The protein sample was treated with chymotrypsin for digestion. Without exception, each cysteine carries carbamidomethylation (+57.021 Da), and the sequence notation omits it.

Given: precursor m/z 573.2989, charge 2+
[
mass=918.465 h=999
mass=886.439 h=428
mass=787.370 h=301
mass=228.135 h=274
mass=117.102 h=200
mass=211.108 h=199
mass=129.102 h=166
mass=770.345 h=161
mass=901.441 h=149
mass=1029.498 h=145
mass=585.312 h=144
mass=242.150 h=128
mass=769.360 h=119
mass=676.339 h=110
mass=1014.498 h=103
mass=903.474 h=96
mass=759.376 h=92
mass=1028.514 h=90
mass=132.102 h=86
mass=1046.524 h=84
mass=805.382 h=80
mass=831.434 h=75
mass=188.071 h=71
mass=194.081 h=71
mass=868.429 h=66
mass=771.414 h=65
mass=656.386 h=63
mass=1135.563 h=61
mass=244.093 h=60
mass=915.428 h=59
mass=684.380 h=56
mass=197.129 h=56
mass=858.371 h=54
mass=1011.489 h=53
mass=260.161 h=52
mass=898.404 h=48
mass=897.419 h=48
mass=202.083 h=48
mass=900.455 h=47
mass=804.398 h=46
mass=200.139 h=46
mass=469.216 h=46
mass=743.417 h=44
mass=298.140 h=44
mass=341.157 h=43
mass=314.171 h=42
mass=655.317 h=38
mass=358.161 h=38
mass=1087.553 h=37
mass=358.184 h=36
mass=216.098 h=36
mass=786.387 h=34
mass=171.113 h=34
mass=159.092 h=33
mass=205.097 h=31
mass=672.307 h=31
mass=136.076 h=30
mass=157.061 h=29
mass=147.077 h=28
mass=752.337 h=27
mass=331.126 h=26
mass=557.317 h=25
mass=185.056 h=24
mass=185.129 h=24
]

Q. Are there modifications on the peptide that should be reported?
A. Modifications to report: none.

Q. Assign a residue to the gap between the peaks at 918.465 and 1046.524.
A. Gap of 128.059 observed, consistent with residue mass 128.059 for glutamine (Q).

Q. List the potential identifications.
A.
#1 VQSNRVSDQL (0.99)

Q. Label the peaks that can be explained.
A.
m/z 132.102: y1
m/z 260.161: y2
m/z 831.434: y7
m/z 918.465: y8
m/z 1046.524: y9
m/z 228.135: b2
m/z 585.312: b5
m/z 684.380: b6
m/z 771.414: b7
m/z 886.439: b8
m/z 1014.498: b9
m/z 242.150: y2-18
m/z 358.161: y3-17
m/z 900.455: y8-18
m/z 901.441: y8-17
m/z 1028.514: y9-18
m/z 1029.498: y9-17
m/z 211.108: b2-17
m/z 298.140: b3-17
m/z 868.429: b8-18
m/z 200.139: a2
m/z 557.317: a5
m/z 656.386: a6
m/z 743.417: a7
m/z 202.083: internal-SN
m/z 216.098: internal-QS
m/z 244.093: internal-DQ
m/z 331.126: internal-SDQ
m/z 358.184: internal-SNR

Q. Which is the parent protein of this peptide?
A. Small-subunit processome (CELE_F27C1.6, P91280), residues 129 to 138.

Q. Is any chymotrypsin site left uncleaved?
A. No missed cleavages.

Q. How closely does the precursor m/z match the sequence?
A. The m/z should be 573.2991 in theory, so the error is -0.4 ppm.

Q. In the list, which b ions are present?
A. b2, b5, b6, b7, b8 and b9.